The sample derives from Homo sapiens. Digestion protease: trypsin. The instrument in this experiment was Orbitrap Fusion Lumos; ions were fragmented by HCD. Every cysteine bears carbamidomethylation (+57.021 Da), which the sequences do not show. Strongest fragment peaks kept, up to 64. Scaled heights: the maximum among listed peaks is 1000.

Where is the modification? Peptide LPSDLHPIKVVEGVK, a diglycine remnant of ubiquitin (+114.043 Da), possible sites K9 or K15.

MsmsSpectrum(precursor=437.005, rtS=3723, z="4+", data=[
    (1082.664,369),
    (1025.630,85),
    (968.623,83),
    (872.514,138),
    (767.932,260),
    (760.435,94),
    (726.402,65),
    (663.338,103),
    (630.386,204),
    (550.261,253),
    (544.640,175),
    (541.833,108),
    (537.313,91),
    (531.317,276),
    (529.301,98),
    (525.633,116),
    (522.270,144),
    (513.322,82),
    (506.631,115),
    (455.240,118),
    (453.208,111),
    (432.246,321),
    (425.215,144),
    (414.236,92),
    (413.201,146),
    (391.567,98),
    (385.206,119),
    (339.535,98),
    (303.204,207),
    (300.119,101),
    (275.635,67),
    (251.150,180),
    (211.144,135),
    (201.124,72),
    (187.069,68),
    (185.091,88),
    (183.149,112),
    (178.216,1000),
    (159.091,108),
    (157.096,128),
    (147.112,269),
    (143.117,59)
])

site: K9 | peptide: LPSDLHPIK[GG]VVEGVK. K9 accounts for y_1 at 147.112, y_4 at 432.246 and y_5 at 531.317, which K15 cannot do.

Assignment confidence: very high
Ions assigned: 147.112 y_1; 157.096 int. GV; 183.149 a_2; 185.091 int. PS; 211.144 b_2; 251.150 int. LH; 300.119 int. PSD; 303.204 y_3; 385.206 a_4; 413.201 b_4; 414.236 y_4-H2O; 432.246 y_4; 453.208 int. SDLH; 531.317 y_5; 541.833 y_9^2; 544.640 y_14^3; 550.261 int. PSDLH; 630.386 y_6; 663.338 b_6; 767.932 y_13^2; 872.514 y_7; 1082.664 y_9